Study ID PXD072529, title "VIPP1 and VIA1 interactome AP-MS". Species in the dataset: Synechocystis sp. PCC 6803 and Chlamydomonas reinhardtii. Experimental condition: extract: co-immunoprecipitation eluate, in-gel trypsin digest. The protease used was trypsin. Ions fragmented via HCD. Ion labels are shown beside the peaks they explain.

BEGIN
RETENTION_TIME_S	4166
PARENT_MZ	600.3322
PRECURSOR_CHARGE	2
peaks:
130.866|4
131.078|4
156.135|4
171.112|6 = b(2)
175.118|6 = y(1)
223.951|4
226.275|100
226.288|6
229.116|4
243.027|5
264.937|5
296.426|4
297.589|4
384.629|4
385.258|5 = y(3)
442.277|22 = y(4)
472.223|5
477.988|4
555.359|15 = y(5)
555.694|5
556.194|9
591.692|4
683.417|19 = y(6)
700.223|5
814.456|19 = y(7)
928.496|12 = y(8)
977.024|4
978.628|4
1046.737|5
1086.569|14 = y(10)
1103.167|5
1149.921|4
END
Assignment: LGTNMQLGPLR [99%]
Elemental formula: C51H90N16O15S
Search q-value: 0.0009
Source protein: 3-hydroxybutyryl-CoA dehydrogenase (CHLRE_12g534350v5, A0A2K3D509)
Location: 221-231
Order not fixed by the main ion series: P9-L10